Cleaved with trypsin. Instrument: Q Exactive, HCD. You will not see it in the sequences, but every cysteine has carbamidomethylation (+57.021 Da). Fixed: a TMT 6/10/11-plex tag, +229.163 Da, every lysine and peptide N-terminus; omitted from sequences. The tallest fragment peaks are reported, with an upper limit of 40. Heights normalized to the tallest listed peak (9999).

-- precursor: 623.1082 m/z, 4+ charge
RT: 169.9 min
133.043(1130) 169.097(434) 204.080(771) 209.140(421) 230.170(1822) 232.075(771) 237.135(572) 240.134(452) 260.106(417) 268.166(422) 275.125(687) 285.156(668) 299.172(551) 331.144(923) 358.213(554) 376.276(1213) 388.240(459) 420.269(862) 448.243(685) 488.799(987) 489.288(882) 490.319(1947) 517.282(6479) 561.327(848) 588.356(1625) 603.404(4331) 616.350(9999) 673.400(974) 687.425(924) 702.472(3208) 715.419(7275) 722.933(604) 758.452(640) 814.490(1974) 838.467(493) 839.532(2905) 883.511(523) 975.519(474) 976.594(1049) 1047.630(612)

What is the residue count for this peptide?
19 residues long.

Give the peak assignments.
376.276 [y1+ +K] | 490.319 [y2+ +N] | 603.404 [y3+ +L] | 702.472 [y4+ +V] | 839.532 [y5+ +H] | 420.269 [y5++] | 976.594 [y6+ +H] | 488.799 [y6++] | 1047.630 [y7+ +A] | 673.400 [y10++ +NAL] | 722.933 [y11++ +V] | 758.452 [y12++ +A] | 838.467 [y13++ +C] | 388.240 [b2+ +GT] | 517.282 [b3+ +E] | 616.350 [b4+ +V] | 715.419 [b5+ +V] | 814.490 [b6+ +V] | 489.288 [a3+] | 588.356 [a4+] | 687.425 [a5+] | 204.080 [int(CA-CO)] | 209.140 [int(HV-CO)] | 232.075 [int(CA)] | 237.135 [int(HV)] | 260.106 [int(VC)] | 275.125 [int(HH)] | 285.156 [int(AVN)] | 299.172 [int(NAL)] | 331.144 [int(VCA)] | 133.043 [immonium C(cam)] | 230.170 [intact tag]

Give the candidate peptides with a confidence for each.
GTEVVVCAVNALAHHVLNK
Posterior probability: 99%

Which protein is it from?
Mitochondrial enolase superfamily member 1 (ENOSF1, Q7L5Y1), residues 61 to 79.

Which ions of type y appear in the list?
y1, y2, y3, y4, y5, y6, y7, y10, y11, y12 and y13.

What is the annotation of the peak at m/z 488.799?
The ion y6++ accounts for m/z 488.799: the last 6 residues (HHVLNK), charge 2+.